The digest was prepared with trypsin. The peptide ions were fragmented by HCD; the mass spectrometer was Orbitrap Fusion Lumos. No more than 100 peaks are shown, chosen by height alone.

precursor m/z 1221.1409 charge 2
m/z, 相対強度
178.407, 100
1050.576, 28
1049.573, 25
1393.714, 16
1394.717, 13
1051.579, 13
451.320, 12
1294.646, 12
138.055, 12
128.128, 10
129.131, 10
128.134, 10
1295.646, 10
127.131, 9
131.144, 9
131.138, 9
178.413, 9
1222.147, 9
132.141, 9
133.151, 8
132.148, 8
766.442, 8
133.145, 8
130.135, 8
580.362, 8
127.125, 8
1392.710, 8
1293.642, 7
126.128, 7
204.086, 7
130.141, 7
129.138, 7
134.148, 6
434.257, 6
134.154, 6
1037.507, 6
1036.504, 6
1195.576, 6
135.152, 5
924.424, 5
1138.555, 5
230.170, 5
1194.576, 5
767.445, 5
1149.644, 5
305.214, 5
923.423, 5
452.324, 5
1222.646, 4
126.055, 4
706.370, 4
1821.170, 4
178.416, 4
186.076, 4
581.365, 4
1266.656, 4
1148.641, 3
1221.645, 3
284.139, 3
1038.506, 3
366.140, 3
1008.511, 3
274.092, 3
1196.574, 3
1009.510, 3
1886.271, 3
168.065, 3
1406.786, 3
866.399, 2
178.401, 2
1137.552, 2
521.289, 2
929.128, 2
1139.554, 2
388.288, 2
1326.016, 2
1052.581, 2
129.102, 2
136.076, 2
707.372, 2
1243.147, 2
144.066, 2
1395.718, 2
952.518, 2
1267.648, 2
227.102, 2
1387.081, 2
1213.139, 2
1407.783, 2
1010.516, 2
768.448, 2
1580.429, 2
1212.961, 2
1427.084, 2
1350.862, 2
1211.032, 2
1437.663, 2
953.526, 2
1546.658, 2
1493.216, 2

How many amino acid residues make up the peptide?
It has 17 residues.

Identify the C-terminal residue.
K, that is, lysine.

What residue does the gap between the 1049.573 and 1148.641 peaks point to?
Between the peaks lies a gap of 99.068, matching valine (V), for which the residue mass is 99.068.

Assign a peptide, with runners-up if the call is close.
1. [TMTpro]-ESGGAC[Carbamidomethyl]GITGVVPWWEK[TMTpro] (confident)

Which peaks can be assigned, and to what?
1050.576 -> y5+ M+1, 1049.573 -> y5+, 1051.579 -> y5+ M+2, 451.320 -> y1+, 128.128 -> reporter ion, 129.131 -> reporter ion, 128.134 -> reporter ion, 127.131 -> reporter ion, 131.144 -> reporter ion, 131.138 -> reporter ion, 132.141 -> reporter ion, 133.151 -> reporter ion, 132.148 -> reporter ion, 766.442 -> y3+, 133.145 -> reporter ion, 130.135 -> reporter ion, 580.362 -> y2+, 127.125 -> reporter ion, 1392.710 -> b12+, 1293.642 -> b11+, 126.128 -> reporter ion, 130.141 -> reporter ion, 129.138 -> reporter ion, 134.148 -> reporter ion, 434.257 -> b1+, 134.154 -> reporter ion, 1037.507 -> b8+ M+1, 1036.504 -> b8+, 1195.576 -> b10+ M+1, 135.152 -> reporter ion, 924.424 -> b7+ M+1, 1194.576 -> b10+, 767.445 -> y3+ M+1, 1149.644 -> y6+ M+1, 305.214 -> cleaved tag, 923.423 -> b7+, 452.324 -> y1+ M+1, 706.370 -> b5+, 581.365 -> y2+ M+1, 1148.641 -> y6+, 1038.506 -> b8+ M+2, 1008.511 -> a8+, 1196.574 -> b10+ M+2, 1009.510 -> a8+ M+1, 866.399 -> b6+, 1137.552 -> b9+, 521.289 -> b2+, 1052.581 -> y5+ M+3, 707.372 -> b5+ M+1, 952.518 -> y4+, 1010.516 -> a8+ M+2, 768.448 -> y3+ M+2, 953.526 -> y4+ M+1

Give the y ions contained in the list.
y1, y2, y3, y4, y5 and y6.

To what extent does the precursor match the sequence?
Taking 1221.1426 as the calculated m/z, the error equals -1.4 ppm.

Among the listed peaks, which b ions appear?
b1, b2, b5, b6, b7, b8, b9, b10, b11 and b12.

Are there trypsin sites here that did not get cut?
No missed sites.